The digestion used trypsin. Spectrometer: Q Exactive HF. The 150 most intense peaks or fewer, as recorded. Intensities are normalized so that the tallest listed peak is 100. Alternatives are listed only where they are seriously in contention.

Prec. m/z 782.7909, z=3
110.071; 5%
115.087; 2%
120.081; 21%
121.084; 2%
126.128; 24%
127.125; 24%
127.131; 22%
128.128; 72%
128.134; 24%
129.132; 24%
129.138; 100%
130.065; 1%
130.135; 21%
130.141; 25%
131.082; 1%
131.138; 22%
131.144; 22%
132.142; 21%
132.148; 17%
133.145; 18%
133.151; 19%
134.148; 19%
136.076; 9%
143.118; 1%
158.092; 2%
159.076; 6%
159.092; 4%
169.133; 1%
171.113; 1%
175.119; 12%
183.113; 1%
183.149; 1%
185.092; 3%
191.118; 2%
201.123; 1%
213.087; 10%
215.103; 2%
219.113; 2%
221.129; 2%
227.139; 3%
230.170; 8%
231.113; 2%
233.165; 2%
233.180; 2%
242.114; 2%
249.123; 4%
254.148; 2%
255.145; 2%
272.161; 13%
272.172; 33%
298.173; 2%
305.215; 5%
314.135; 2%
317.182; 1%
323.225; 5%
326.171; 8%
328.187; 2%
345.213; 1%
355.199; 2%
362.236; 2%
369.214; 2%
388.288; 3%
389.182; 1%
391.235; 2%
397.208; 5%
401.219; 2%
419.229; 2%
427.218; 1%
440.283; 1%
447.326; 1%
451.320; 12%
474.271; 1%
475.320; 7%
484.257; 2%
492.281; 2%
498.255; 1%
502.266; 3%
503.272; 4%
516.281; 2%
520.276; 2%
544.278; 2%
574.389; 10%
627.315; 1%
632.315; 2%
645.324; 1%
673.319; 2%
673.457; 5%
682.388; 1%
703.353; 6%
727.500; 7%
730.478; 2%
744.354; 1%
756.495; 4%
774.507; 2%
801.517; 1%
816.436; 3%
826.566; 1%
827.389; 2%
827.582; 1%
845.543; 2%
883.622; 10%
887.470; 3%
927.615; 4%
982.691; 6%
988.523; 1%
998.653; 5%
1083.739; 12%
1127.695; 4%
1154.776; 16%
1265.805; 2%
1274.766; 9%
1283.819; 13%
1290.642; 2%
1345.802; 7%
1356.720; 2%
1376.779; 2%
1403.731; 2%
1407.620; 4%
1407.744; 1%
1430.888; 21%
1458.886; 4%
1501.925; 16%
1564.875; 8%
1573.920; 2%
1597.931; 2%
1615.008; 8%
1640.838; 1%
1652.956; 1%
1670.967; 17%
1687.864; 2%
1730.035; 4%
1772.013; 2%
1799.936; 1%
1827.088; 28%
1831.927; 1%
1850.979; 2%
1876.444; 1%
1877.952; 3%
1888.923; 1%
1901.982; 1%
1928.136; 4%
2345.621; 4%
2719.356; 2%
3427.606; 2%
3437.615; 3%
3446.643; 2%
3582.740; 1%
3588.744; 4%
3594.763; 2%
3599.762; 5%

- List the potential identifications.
  TGLFTPDLAFEATVK[TMTpro]K[TMTpro]
Probability: 0.99
Other contenders: n/a

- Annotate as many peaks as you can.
    451.320 y1
  883.622 y2
  982.691 y3
  1083.739 y4
  1154.776 y5
  1283.819 y6
  1430.888 y7
  1501.925 y8
  1615.008 y9
  1730.035 y10
  1827.088 y11
  1928.136 y12
  159.076 b2
  272.161 b3
  419.229 b4
  520.276 b5
  1265.805 y6-H2O
  254.148 b3-H2O
  401.219 b4-H2O
  502.266 b5-H2O
  391.235 a4
  492.281 a5
  314.135 internal TPD
  326.171 internal PDL
  397.208 internal PDLA
  427.218 internal TPDL
  544.278 internal PDLAF
  673.319 internal PDLAFE
  120.081 Imm-F
  305.215 tag ion
  126.128 reporter ion
  127.125 reporter ion
  127.131 reporter ion
  128.128 reporter ion
  128.134 reporter ion
  129.132 reporter ion
  129.138 reporter ion
  130.135 reporter ion
  130.141 reporter ion
  131.138 reporter ion
  131.144 reporter ion
  132.142 reporter ion
  132.148 reporter ion
  133.145 reporter ion
  133.151 reporter ion
  134.148 reporter ion
  121.084 Imm-F+i

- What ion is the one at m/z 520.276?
  Ion b5 is the peak at m/z 520.276: the first 5 residues (TGLFT), charge 1+.